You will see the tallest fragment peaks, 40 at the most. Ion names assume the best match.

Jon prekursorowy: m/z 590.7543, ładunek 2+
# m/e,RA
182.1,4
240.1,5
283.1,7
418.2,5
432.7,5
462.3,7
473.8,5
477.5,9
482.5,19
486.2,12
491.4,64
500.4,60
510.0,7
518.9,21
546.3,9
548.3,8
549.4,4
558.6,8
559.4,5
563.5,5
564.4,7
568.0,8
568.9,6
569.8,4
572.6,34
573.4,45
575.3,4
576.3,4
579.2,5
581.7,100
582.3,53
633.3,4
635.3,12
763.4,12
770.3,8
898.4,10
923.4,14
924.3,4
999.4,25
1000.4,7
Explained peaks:
- y1+, 182.1
- y2+, 283.1
- y4+, 548.3
- y5+, 635.3
- y6+, 763.4
- y7+, 923.4
- y7++, 462.3
- y8++, 518.9
- b4+, 418.2
- b5+, 546.3
- b6+, 633.3
- b7+, 770.3
- b8+, 898.4
- b9+, 999.4
- b9++, 500.4
- b3-H2O+, 240.1
- parent-H2O++, 581.7
- y4+ isotope, 549.4
- y7+ isotope, 924.3
- b9+ isotope, 1000.4
Top candidate: GSLC[Carbamidomethyl]QSHQTY
Estimated confidence: almost certain
Elemental formula: C48H73N15O18S; Explained intensity: 51%; Cleavages seen: 8 of 9; Observed mass: 1179.494 Da; Cleavage: one end was not made by the enzyme; Order not shown by the fragments: G1-S2

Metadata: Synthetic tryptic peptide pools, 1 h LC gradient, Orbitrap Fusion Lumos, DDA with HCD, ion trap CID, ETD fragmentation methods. Sample conditions: run type: standard; material: synthetic tryptic peptide pool. Tandem mass spectra were obtained by CID. Fragments were measured at unit resolution, so match them within 0.5 m/z. These are synthetic peptides, not a digest.